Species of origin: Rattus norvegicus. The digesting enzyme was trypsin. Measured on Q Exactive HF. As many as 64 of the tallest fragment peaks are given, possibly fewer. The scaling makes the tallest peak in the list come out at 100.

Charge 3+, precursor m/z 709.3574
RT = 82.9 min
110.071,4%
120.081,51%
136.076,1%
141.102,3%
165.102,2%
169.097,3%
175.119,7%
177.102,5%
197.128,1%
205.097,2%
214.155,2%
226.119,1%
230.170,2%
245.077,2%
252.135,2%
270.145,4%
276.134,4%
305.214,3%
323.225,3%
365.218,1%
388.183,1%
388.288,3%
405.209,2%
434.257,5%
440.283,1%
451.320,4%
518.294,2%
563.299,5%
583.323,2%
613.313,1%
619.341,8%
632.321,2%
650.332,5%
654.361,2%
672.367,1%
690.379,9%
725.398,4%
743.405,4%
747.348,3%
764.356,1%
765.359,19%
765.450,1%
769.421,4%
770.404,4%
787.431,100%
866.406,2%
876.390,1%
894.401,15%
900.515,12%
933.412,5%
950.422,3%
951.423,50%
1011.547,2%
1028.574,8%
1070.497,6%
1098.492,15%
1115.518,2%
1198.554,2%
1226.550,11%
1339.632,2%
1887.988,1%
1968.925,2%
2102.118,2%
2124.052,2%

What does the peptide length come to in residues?
Residue count: 16.

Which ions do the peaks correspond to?
- 175.119: y1 +R
- 405.209: y3 +TE
- 518.294: y4 +I
- 619.341: y5 +T
- 690.379: y6 +A
- 787.431: y7 +P
- 900.515: y8 +I
- 1028.574: y9 +Q
- 434.257: b1 +[TMTpro]-E
- 563.299: b2 +E
- 650.332: b3 +S
- 765.359: b4 +D
- 894.401: b5 +E
- 951.423: b6 +G
- 1098.492: b7 +F
- 1226.550: b8 +Q
- 1339.632: b9 +I
- 388.183: y3-NH3
- 672.367: y6-H2O
- 769.421: y7-H2O
- 770.404: y7-NH3
- 1011.547: y9-NH3
- 632.321: b3-H2O
- 747.348: b4-H2O
- 876.390: b5-H2O
- 933.412: b6-H2O
- 866.406: a5
- 1070.497: a7
- 1198.554: a8
- 141.102: PA-CO internal
- 169.097: PA internal
- 177.102: GF-CO internal
- 205.097: GF internal
- 245.077: DE internal
- 252.135: PAT-H2O internal
- 270.145: PAT internal
- 276.134: FQ internal
- 120.081: imm. F
- 305.214: cleaved tag

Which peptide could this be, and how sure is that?
[TMTpro]-EESDEGFQIPATITER
ID confidence: 0.99

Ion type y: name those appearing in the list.
y1, y3, y4, y5, y6, y7, y8 and y9.

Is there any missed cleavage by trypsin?
None were missed.

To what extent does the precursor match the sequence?
The calculated m/z is 709.3573, so the error is +0.2 ppm.